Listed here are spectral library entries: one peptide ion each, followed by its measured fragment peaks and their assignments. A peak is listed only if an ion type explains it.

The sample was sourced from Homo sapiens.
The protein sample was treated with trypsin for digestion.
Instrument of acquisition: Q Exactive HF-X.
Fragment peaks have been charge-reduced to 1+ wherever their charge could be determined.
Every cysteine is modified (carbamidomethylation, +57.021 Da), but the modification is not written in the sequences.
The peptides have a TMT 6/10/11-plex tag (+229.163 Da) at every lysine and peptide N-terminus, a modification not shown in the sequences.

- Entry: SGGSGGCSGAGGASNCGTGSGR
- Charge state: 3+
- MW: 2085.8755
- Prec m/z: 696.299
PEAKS
133.043 = 569 Imm-C(cam)
230.171 = 156 intact tag
376.195 = 202 y4
518.279 = 329 b4
534.264 = 773 y6
575.300 = 342 b5
604.330 = 177 a6
632.323 = 1000 b6
694.296 = 319 y7
764.360 = 383 a7
792.353 = 435 b7
895.370 = 553 y9
936.407 = 389 b9
1023.432 = 187 y11
1080.451 = 925 y12
Probability correct: 99%

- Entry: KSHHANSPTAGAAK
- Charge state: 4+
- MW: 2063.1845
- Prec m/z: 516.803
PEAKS
110.072 = 401 Imm-H
230.171 = 1000 intact tag
316.865 = 57 b4+++
376.277 = 435 y1
447.314 = 527 y2
474.793 = 63 b4++
575.373 = 313 y4
646.411 = 55 y5
783.526 = 110 a3
811.521 = 334 b3
1019.618 = 377 b5
1133.659 = 178 b6
1192.697 = 191 a7
1220.692 = 455 b7
Probability correct: 98%

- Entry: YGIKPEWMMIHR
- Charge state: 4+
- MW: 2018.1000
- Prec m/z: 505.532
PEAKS
104.053 = 168 Imm-M
110.072 = 204 Imm-H
112.087 = 19 Imm-R-NH3
136.076 = 142 Imm-Y
156.593 = 15 y2++
157.109 = 20 y1-H2O
158.093 = 47 y1-NH3
159.092 = 553 Imm-W
175.120 = 373 y1
199.108 = 85 internal PE-CO
227.103 = 88 internal PE
230.171 = 504 intact tag
251.151 = 50 internal IH
294.168 = 27 y2-H2O
295.152 = 155 y2-NH3
312.179 = 187 y2
365.240 = 32 a1
382.192 = 34 internal MIH
393.235 = 76 b1
408.237 = 34 y3-NH3
413.183 = 30 internal PEW
425.263 = 253 y3
450.256 = 210 b2
455.320 = 24 internal KP
528.372 = 25 internal GIK
535.346 = 65 a3
539.277 = 29 y4-NH3
556.304 = 419 y4
563.341 = 94 b3
687.344 = 197 y5
873.425 = 64 y6
892.605 = 310 a4
920.600 = 1000 b4
1002.468 = 24 y7
1118.701 = 393 a6
1146.696 = 926 b6
1304.781 = 303 a7
1332.776 = 203 b7
1435.822 = 34 a8
1463.816 = 56 b8
Probability correct: 99%

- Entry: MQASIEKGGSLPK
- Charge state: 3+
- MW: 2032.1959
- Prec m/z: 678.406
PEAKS
101.071 = 83 Imm-Q
102.055 = 26 Imm-E
230.171 = 1000 intact tag
333.216 = 69 a1
361.212 = 111 b1
376.277 = 94 y1
473.330 = 350 y2
489.270 = 89 b2
560.308 = 45 b3
586.414 = 21 y3
647.340 = 72 b4
730.469 = 21 y5
787.490 = 74 y6
889.467 = 27 b6
1144.748 = 86 y7
1246.727 = 46 b7
1273.791 = 41 y8
1303.754 = 24 b8
1360.769 = 31 b9
1386.877 = 19 y9
1419.808 = 48 a10
1447.802 = 118 b10
1473.907 = 57 y10
1655.985 = 22 y12-NH3
1673.006 = 59 y12
Probability correct: 99%

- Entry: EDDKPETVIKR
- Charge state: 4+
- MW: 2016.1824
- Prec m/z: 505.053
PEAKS
102.055 = 33 Imm-E
112.087 = 50 Imm-R-NH3
157.109 = 24 y1-H2O
158.093 = 53 y1-NH3
175.119 = 432 y1
230.171 = 1000 intact tag
310.141 = 22 internal PET-H2O
328.152 = 23 internal PET
331.219 = 35 a1
359.214 = 67 b1
474.241 = 153 b2
515.352 = 83 y2-NH3
532.378 = 46 y2
584.363 = 27 internal KPE
589.269 = 332 b3
628.436 = 66 y3-NH3
845.579 = 207 y5
946.527 = 394 b4
1071.677 = 231 y7
1144.628 = 41 a6
1172.624 = 203 b6
1245.676 = 46 a7
1255.661 = 75 b7-H2O
1273.671 = 170 b7
1344.746 = 52 a8
1372.739 = 77 b8
1428.934 = 358 y8
1485.834 = 38 b9
1543.962 = 183 y9
1658.989 = 40 y10
Probability correct: 99%